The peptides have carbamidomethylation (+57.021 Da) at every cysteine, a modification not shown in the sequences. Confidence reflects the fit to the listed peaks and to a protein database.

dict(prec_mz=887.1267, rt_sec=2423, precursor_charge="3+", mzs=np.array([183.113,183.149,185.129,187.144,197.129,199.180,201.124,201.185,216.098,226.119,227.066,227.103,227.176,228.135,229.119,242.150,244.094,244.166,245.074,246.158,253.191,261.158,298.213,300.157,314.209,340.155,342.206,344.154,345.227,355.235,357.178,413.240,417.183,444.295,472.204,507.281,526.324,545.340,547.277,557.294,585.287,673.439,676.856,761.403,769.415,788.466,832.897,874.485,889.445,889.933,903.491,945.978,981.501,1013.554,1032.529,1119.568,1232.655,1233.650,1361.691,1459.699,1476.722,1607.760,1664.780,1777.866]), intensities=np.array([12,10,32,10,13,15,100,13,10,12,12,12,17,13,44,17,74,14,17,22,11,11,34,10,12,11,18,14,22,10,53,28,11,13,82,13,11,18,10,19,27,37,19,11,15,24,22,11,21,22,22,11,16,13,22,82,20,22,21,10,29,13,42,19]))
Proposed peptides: {"DLQDIIAILGMDELSEDDKTVVAR": 0.99}
PTMs: none; Elemental formula: C113H191N29O42S; Calculated mass: 2658.3422 Da; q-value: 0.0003; Source protein: ATP synthase subunit beta (atpD, A0A0K2G7Z8); Taxon: Nitrospira moscoviensis
Labelled peaks:
y2: 246.158
y3: 345.227
y4: 444.295
y5: 545.340
y6: 673.439
y7: 788.466
y8: 903.491
y9: 1032.529
y10: 1119.568
y11: 1232.655
y12: 1361.691
y13: 1476.722
y14: 1607.760
y15: 1664.780
y15 2+: 832.897
y16: 1777.866
y16 2+: 889.445
y17 2+: 945.978
y18 2+: 981.501
b2: 229.119
b3: 357.178
b4: 472.204
b5: 585.287
b7: 769.415
y13-NH3: 1459.699
b3-NH3: 340.155
a2: 201.124
a5: 557.294
int(IA): 185.129
int(II-CO): 199.180
int(QD-CO): 216.098
int(II): 227.176
int(LQ): 242.150
int(QD): 244.094
int(IIA): 298.213
int(DII): 342.206
int(AILG): 355.235
int(DIIA): 413.240
int(LGMD): 417.183
y11 iso1: 1233.650

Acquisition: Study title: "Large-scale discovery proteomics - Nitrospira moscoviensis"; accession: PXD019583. The sample under study is from Nitrospira moscoviensis. Sample details: strain: M-1; genome: NZ_CP011801.1; material: cells; medium: NOB mineral salts medium with nitrite; setting: membrane bioreactor, steady state; extract: membrane protein fraction (DDM solubilised). Proteolytic enzyme: trypsin. The instrument in this experiment was Q Exactive.